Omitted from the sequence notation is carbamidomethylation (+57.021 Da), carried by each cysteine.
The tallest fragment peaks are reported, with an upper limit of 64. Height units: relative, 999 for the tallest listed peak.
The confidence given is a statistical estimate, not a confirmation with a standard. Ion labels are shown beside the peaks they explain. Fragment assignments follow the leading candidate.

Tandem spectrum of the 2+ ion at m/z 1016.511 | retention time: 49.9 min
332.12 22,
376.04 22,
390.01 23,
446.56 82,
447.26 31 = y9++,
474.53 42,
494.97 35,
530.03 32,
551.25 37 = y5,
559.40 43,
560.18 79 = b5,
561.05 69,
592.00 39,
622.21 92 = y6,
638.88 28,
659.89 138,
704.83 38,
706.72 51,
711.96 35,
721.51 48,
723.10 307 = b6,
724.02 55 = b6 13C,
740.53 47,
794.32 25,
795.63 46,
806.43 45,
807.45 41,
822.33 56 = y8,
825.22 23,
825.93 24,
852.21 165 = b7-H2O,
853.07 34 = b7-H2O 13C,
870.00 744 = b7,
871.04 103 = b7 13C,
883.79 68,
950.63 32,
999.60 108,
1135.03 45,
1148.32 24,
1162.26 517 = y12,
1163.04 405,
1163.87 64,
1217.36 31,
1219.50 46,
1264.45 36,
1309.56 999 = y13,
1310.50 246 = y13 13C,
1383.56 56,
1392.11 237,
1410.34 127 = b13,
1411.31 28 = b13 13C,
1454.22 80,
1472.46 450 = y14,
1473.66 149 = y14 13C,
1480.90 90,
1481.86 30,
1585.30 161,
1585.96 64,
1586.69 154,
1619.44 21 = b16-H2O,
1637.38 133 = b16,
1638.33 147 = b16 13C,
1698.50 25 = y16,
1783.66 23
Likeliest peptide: DM[Oxidation]ALLYFPDGATVAGVFTK 0.99
Modified residues: oxidation on M2; Chemical formula: C94H142N20O28S; Theoretical neutral mass: 2031.0023 Da; Explained intensity: 62%; Measured neutral mass: 2031.007 Da; Stretches of unproven order: D1-A3, P8-G10, T12-V13, G15-V16, F17-K19

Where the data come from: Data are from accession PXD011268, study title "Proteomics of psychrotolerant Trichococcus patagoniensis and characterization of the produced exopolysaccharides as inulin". The material is from Trichococcus patagoniensis. Experimental condition: strain: DSM 18806T; material: cells; treatment: growth at 30 °C; extract: French press lysate, in-gel tryptic digest; fraction: gel slice d. Cleavage enzyme: trypsin. Acquisition details: instrument LTQ Orbitrap, fragmentation CID. Fragment m/z values are accurate only to about 0.5.